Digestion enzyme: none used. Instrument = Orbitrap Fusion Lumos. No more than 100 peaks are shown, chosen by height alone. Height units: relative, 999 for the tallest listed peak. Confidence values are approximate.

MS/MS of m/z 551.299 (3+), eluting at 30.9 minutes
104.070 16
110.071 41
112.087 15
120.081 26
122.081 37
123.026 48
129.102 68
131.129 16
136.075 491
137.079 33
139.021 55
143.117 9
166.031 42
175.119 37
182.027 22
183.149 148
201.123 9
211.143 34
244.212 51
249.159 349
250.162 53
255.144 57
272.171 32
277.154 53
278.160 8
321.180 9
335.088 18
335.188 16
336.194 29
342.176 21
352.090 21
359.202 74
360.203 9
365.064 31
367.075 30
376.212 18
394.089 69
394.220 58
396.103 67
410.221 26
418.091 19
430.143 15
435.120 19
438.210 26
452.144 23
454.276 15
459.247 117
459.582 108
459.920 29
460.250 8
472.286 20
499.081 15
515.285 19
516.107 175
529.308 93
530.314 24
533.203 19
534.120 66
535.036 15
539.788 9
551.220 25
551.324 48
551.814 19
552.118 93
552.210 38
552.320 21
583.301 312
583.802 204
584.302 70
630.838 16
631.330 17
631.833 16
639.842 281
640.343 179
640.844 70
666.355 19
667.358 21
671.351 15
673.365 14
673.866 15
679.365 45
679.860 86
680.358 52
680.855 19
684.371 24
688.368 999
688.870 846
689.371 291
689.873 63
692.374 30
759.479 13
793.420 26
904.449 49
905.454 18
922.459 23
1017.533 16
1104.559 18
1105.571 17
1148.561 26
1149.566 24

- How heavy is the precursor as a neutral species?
  Neutral mass = 3 × (m/z − 1.00728) = 1650.875 Da.

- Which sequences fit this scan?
  1. YLPISRETYGISPR, probability 99%

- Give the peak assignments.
  112.087 (R-NH3 immonium); 136.075 (Y immonium); 137.079 (Y immonium iso1); 175.119 (y1); 183.149 (internal LP-CO); 201.123 (internal IS); 211.143 (internal LP); 249.159 (a2); 250.162 (a2 iso1); 255.144 (y2-NH3); 272.171 (y2); 277.154 (b2); 278.160 (b2 iso1); 342.176 (y3-NH3); 359.202 (y3); 360.203 (y3 iso1); 454.276 (y4-H2O); 459.247 (y12+++); 459.582 (y12+++ iso1); 459.920 (y12+++ iso2); 472.286 (y4); 529.308 (y5); 530.314 (y5 iso1); 539.788 (y9++); 583.301 (y10++); 583.802 (y10++ iso1); 584.302 (y10++ iso2); 630.838 (y11-H2O++); 631.330 (y11-NH3++); 631.833 (y11-NH3++ iso1); 639.842 (y11++); 640.343 (y11++ iso1); 640.844 (y11++ iso2); 679.365 (y12-H2O++); 679.860 (y12-NH3++); 680.358 (y12-NH3++ iso1); 680.855 (y12-NH3++ iso2); 688.368 (y12++); 688.870 (y12++ iso1); 689.371 (y12++ iso2); 689.873 (y12++ iso3); 692.374 (y6); 793.420 (y7); 904.449 (y8-H2O); 905.454 (y8-H2O iso1); 922.459 (y8); 1148.561 (y10-NH3); 1149.566 (y10-NH3 iso1)